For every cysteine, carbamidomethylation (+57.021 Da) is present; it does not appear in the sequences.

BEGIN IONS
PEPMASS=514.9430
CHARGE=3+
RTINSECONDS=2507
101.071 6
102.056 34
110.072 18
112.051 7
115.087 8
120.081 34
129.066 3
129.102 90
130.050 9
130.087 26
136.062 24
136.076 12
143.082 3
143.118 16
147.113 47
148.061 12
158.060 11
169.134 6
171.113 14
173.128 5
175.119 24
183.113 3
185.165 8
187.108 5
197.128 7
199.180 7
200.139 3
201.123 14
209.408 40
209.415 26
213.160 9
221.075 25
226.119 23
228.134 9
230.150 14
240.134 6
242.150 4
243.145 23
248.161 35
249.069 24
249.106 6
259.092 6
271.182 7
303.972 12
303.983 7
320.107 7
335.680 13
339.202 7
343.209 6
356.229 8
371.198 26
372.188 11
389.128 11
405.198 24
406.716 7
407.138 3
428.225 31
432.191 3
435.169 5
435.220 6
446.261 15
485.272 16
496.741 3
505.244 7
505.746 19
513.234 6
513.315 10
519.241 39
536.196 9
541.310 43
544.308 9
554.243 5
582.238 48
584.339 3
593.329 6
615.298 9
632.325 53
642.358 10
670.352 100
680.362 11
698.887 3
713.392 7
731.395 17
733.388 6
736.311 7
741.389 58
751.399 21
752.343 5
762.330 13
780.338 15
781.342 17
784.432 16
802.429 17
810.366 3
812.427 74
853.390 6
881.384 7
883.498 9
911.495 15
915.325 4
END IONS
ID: REAALEAAVLNKEE
Probability: 99%
Mass error: +1.4 ppm
Bonds covered: 9 of 13
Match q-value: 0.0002
Stretches of unproven order: R1-A4, K12-E13
Annotation:
imm E	102.056
y1-H2O	130.050
y1	148.061
internal AAV	242.150
y2-H2O	259.092
b6²⁺	335.680
internal LNK	356.229
b7²⁺	371.198
internal NKE	372.188
y3	405.198
b8²⁺	406.716
b4	428.225
internal LNKE	485.272
a5	513.315
y4	519.241
b5	541.310
y5-NH3	615.298
y5	632.325
a6	642.358
b6	670.352
a7	713.392
y6	731.395
b7	741.389
a8	784.432
y7	802.429
b8	812.427
a9	883.498
b9	911.495

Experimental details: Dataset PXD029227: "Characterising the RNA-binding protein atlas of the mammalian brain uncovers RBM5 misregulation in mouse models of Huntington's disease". The sample was sourced from Mus musculus. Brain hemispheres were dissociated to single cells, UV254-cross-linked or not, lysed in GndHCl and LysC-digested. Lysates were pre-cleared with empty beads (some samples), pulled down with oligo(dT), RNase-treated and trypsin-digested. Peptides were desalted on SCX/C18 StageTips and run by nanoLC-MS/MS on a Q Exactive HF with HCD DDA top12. Experimental condition: material: brain hemisphere dissociated cells; genotype: wild type (R6/2 littermate); treatment: UV cross-linked (254 nm); extract: oligo(dT) pull-down of RNA-bound peptides; method: Q Exactive HF, C18 nanoLC, DDA. Proteins were subjected to digestion with trypsin. Method used for fragmentation: HCD.